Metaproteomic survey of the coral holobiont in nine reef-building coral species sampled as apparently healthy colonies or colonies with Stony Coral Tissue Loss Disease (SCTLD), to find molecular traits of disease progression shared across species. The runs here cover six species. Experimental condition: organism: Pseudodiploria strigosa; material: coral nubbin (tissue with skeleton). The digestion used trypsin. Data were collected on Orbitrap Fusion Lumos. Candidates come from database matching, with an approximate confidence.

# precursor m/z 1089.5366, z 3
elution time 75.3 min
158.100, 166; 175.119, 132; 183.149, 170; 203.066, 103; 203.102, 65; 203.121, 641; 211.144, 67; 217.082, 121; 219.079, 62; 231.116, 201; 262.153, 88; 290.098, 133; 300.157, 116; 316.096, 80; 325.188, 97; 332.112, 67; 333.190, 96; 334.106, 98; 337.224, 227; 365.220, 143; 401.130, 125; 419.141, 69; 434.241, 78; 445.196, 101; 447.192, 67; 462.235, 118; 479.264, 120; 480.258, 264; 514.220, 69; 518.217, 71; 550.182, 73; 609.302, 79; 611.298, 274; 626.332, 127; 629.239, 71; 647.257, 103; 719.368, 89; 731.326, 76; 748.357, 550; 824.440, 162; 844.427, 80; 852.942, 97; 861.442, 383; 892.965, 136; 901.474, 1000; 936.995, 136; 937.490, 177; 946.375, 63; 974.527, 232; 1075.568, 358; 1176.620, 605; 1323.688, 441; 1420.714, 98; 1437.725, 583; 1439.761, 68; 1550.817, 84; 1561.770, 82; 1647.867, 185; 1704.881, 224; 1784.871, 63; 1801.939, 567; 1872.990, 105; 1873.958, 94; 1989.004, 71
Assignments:
* 175.12 = y1+ +R
* 262.15 = y2+ +S
* 333.19 = y3+ +A
* 480.26 = y4+ +F
* 611.30 = y5+ +M
* 748.36 = y6+ +H
* 861.44 = y7+ +L
* 974.53 = y8+ +L
* 1075.57 = y9+ +T
* 1176.62 = y10+ +T
* 1323.69 = y11+ +F
* 1437.73 = y12+ +N
* 719.37 = y12++
* 1550.82 = y13+ +I
* 1647.87 = y14+ +P
* 824.44 = y14++
* 1704.88 = y15+ +G
* 852.94 = y15++
* 1801.94 = y16+ +P
* 901.47 = y16++
* 1872.99 = y17+ +A
* 937.00 = y17++
* 231.12 = b2+ +MV
* 731.33 = y6-NH3+
* 1420.71 = y12-NH3+
* 892.97 = y16-NH3++
* 946.38 = b9-H2O+
* 203.12 = a2+
* 183.15 = PI-CO internal
* 203.07 = SD internal
* 203.10 = TT internal
* 211.14 = PI internal
* 217.08 = SE internal
* 219.08 = SM internal
* 290.10 = SDS internal
* 300.16 = LAD internal
* 316.10 = DSM-H2O internal
* 325.19 = PIN internal
* 332.11 = DSE internal
* 334.11 = DSM internal
* 365.22 = PGPI internal
* 419.14 = SDSE internal
* 445.20 = DSEL internal
* 447.19 = LDSM internal
* 479.26 = PGPIN internal
* 626.33 = PGPINF internal
* 937.49 = y17++ M+1
Peptide matches:
* MVSDSELDSMLADAPGPINFTTLLHMFASR	0.90
Theoretical neutral mass: 3265.5458 Da | Explained intensity: 86% | Neutral mass: 3265.588 Da